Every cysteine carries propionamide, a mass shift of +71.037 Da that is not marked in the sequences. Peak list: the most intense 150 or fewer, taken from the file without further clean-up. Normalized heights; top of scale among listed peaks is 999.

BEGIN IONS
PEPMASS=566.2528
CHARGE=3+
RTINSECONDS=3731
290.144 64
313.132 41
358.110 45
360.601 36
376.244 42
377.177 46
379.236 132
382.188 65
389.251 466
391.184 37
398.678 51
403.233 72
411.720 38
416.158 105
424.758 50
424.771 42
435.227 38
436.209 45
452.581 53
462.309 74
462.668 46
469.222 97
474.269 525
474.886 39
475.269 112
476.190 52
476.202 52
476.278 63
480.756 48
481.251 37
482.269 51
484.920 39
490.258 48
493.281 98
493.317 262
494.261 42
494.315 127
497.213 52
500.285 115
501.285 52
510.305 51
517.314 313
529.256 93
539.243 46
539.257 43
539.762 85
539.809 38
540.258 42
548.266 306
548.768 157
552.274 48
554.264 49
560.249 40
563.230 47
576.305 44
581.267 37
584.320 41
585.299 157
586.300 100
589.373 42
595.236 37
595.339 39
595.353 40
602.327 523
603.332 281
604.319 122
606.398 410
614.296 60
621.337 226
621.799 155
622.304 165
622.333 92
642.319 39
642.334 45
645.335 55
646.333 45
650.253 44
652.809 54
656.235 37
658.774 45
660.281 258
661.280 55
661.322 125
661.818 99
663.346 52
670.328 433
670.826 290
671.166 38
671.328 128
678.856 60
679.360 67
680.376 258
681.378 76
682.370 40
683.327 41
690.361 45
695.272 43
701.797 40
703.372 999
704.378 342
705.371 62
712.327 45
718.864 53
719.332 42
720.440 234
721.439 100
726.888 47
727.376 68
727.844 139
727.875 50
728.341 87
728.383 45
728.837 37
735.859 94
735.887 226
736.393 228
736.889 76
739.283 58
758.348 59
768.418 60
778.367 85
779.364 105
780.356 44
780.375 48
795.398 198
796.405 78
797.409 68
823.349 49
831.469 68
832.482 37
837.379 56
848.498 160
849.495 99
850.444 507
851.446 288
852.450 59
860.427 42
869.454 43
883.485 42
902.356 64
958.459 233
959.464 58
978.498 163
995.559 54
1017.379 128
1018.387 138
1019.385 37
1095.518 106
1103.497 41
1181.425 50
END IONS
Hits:
1) (pyro)-EMDPFHYDYQTLR (0.70)
Assignments:
b3+	358.11
int. PFH	382.19
y3+	389.25
int. HYD	416.16
int. DPFH	497.21
y4-NH3+	500.29
y4-NH3+ iso1	501.29
y4+	517.31
y8-H2O++	539.26
y8-NH3++	539.76
y8-NH3++ iso1	540.26
y8++	548.27
y8++ iso1	548.77
prec-H2O+++	560.25
int. FHYD	563.23
y9++	621.80
y9++ iso1	622.30
int. PFHYD	660.28
int. PFHYD iso1	661.28
y10-H2O++	661.32
y10-H2O++ iso1	661.82
y5-NH3+	663.35
y10++	670.33
y10++ iso1	670.83
y10++ iso2	671.33
y5+	680.38
y5+ iso1	681.38
y11-NH3++	719.33
y11++	727.84
y11++ iso1	728.34
y11++ iso2	728.84
b6+	739.28
y6-NH3+	778.37
y6+	795.40
y6+ iso1	796.41
y6+ iso2	797.41
b7+	902.36
y7+	958.46
y7+ iso1	959.46
b8+	1017.38
b8+ iso1	1018.39
b8+ iso2	1019.39
y8+	1095.52

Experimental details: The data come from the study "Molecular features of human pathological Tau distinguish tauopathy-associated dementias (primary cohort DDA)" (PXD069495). The specimen is from Homo sapiens. Sample details: material: cerebral cortex; clinical group: chronic traumatic encephalopathy; extract: sarkosyl-insoluble fraction. Peptides were produced with trypsin as the protease. Tandem mass spectra were obtained on timsTOF Pro.